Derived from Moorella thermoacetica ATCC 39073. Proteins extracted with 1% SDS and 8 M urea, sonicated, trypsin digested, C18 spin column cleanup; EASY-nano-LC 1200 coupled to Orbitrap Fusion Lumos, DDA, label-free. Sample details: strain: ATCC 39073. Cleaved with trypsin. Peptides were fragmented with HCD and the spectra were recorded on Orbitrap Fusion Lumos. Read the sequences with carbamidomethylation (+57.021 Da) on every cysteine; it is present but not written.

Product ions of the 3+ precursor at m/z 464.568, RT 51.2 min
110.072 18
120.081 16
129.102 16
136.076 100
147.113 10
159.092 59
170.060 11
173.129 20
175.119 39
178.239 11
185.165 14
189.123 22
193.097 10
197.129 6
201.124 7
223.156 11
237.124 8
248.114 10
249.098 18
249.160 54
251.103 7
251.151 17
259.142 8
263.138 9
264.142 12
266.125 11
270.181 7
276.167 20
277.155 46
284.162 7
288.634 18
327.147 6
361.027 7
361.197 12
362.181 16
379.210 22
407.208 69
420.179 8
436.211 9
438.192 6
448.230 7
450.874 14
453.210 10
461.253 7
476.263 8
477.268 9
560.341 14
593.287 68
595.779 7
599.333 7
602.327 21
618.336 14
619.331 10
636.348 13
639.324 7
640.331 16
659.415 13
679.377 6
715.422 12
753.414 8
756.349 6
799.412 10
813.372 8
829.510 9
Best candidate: QHLVTGYWMTR (confidence 0.99)
Elemental formula: C63H94N18O16S
Explained intensity: 56%
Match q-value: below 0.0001
Observed mass: 1390.682 Da
Order not shown by the fragments: Q1-H2, V4-T5
Interpreted peaks: {"imm H": 110.072, "imm Y": 136.076, "imm W": 159.092, "internal-VT-CO": 173.129, "y1": 175.119, "internal-VT": 201.124, "internal-HL-CO": 223.156, "b2-H2O": 248.114, "b2-NH3": 249.098, "internal-HL": 251.151, "y2-NH3": 259.142, "b2": 266.125, "y2": 276.167, "y4-NH3²⁺": 288.634, "b3-H2O": 361.197, "b3-NH3": 362.181, "b3": 379.210, "y3": 407.208, "b4-NH3": 461.253, "y4": 593.287, "b6-H2O": 618.336, "b6": 636.348, "y5": 756.349, "b7": 799.412, "y6": 813.372}